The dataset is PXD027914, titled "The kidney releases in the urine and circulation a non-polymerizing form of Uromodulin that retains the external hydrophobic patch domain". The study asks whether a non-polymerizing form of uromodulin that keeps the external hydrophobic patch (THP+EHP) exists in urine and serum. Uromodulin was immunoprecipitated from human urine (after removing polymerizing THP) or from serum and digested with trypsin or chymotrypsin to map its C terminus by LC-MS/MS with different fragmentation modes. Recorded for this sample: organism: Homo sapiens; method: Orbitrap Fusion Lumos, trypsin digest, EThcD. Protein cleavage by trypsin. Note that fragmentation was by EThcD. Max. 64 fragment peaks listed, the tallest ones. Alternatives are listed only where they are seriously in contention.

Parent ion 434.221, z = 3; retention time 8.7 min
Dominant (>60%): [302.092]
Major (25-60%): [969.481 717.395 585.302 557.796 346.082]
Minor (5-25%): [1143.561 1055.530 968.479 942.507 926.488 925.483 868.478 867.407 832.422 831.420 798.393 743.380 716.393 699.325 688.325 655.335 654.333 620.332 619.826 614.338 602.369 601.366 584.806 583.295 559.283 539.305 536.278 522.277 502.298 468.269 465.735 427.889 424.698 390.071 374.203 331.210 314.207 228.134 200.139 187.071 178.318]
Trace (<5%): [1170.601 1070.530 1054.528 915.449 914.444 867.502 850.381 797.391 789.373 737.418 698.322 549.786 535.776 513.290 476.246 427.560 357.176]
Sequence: GEALNGETKPER 0.99
Mods: none
Molecular formula: C53H89N17O21
Calculated mass: 1299.6419 Da
Bond coverage: 7 of 11
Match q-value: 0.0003
Observed mass: 1299.641 Da
Order not fixed by the main ion series: G1-E2, N5-G6, K9-E11
What each peak is: b2 (187.07) | y8^2 (465.74) | z4 (513.29) | y9^2 (522.28) | z10^2 (549.79) | y10^2 (557.80) | c6 (559.28) | z5 (614.34) | c7 (688.33) | z6 (743.38) | c8 (789.37) | z8 (914.44) | z8+1 (915.45) | c11 (1143.56)